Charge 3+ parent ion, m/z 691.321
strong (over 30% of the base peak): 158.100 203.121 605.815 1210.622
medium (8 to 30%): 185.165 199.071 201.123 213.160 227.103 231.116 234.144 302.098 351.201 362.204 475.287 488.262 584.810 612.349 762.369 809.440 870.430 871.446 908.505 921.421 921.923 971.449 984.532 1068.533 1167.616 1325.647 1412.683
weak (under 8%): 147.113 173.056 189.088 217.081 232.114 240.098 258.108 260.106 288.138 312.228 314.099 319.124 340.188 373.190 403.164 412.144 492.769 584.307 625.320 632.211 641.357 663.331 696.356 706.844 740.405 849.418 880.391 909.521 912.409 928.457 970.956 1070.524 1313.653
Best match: MVGDEQSDPELMQHLGASK (0.99)
Formula: C85H138N24O32S2; Theoretical neutral mass: 2070.9350 Da; Share of listed intensity explained: 64%; From protein: GTP cyclohydrolase 1 feedback regulatory protein (GCHFR, P30047); Location: 18-36; Organism: Homo sapiens
Peak annotations:
ion	m/z
y1+	147.113
internal GD	173.056
a2+	203.121
internal PE	227.103
b2+	231.116
internal MQ-CO	232.114
y2+	234.144
internal EQ-H2O	240.098
internal EQ	258.108
internal MQ	260.106
b3+	288.138
internal GDE	302.098
internal PEL	340.188
y4+	362.204
internal LMQ	373.190
b4+	403.164
y5+	475.287
y9++	492.769
y11++	605.815
y6+	612.349
y12++	663.331
y13++	706.844
y7+	740.405
y14-NH3++	762.369
y8+	871.446
y17-H2O++	912.409
y17++	921.421
y17++ isotope	921.923
y18++	970.956
y18++ isotope	971.449
y9+	984.532
y11+	1210.622
y12+	1325.647
y13+	1412.683
Looks chimeric with: VLVC(cam)VLAHHFGK (2+, m/z 690.39): b2+ 213.160, b3+ 312.228, y3+ 351.201, y4+ 488.262, y5+ 625.320, y6+ 696.356, y7+ 809.440, y8+ 908.505, y10+ 1167.616

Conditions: Origin (species): Homo sapiens. Recorded for this sample: material: peripheral blood mononuclear cell nuclear extract; treatment: none (nuclear proteome); extract: nuclear extract, FASP digest; method: label-free, SAX fractionation; fraction: SAX pH 4. The fragmentation method was HCD.